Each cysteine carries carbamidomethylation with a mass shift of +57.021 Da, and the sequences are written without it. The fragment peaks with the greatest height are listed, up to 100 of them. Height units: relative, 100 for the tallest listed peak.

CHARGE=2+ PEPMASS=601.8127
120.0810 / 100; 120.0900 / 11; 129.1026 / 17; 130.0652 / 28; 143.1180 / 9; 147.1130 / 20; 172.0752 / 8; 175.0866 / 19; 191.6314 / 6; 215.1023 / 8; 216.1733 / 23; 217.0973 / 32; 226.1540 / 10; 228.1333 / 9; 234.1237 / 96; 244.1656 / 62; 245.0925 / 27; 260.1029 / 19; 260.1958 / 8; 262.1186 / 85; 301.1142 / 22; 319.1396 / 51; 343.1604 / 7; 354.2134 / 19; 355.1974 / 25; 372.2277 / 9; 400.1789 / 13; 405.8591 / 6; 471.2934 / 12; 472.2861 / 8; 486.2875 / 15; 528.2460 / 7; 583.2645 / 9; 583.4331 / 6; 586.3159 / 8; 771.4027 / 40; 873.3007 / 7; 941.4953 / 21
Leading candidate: NFGIGQDVQPK, 99%
Mass error: +1.4 ppm | Order not fixed by the main ion series: N1-F2, G5-Q6
Explained peaks: 120.0810 -> imm F | 129.1026 -> y1-18 | 147.1130 -> y1 | 215.1023 -> int DV | 226.1540 -> y2-18 | 228.1333 -> int VQ | 234.1237 -> a2 | 244.1656 -> y2 | 245.0925 -> b2-17 | 262.1186 -> b2 | 301.1142 -> int GQD | 319.1396 -> b3 | 343.1604 -> int QDV | 354.2134 -> y3-18 | 355.1974 -> y3-17 | 372.2277 -> y3 | 471.2934 -> y4 | 586.3159 -> y5 | 771.4027 -> y7 | 941.4953 -> y9

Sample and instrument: The sample was prepared from Aspergillus fumigatus CEA10. Enzyme used for proteolysis: trypsin. The peptides were measured on Q Exactive HF.